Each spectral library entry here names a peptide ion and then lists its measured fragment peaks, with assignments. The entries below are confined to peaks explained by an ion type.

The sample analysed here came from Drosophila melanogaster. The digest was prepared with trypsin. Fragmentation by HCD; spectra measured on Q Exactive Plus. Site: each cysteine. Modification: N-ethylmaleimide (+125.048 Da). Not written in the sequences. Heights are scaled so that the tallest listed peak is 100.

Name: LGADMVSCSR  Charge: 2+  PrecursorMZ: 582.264
- 86.097: 100 (imm L/I)
- 104.053: 8 (imm M)
- 143.118: 9 (a2)
- 171.113: 46 (b2)
- 175.119: 12 (y1)
- 242.150: 16 (b3)
- 244.093: 6 (int GAD)
- 339.167: 4 (b4-H2O)
- 357.177: 19 (b4)
- 375.134: 4 (int GADM)
- 488.218: 5 (b5)
- 490.208: 6 (y3)
- 577.240: 51 (y4)
- 676.309: 39 (y5)
- 807.349: 23 (y6)
- 922.376: 25 (y7)
- 993.412: 15 (y8)
- 1050.434: 32 (y9)
Confidence: 0.99

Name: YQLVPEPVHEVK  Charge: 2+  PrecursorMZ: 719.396
- 101.071: 29 (imm Q)
- 110.072: 6 (imm H)
- 129.103: 14 (y1-H2O)
- 130.087: 3 (y1-NH3)
- 136.076: 37 (imm Y)
- 147.113: 7 (y1)
- 185.165: 3 (int LV-CO)
- 213.160: 4 (int LV)
- 227.103: 3 (int PE)
- 242.150: 3 (int QL)
- 246.181: 2 (y2)
- 264.134: 7 (a2)
- 275.103: 8 (b2-NH3)
- 292.129: 88 (b2)
- 341.219: 5 (int QLV)
- 388.187: 3 (b3-NH3)
- 405.214: 68 (b3)
- 467.754: 6 (y8²⁺)
- 476.287: 9 (a4)
- 494.278: 5 (y4-H2O)
- 504.283: 10 (b4)
- 512.283: 6 (y4)
- 560.283: 3 (int PEPVH)
- 689.324: 6 (int PEPVHE)
- 708.405: 13 (y6)
- 934.500: 100 (y8)
- 1033.569: 14 (y9)
- 1146.653: 18 (y10)
Confidence: 0.99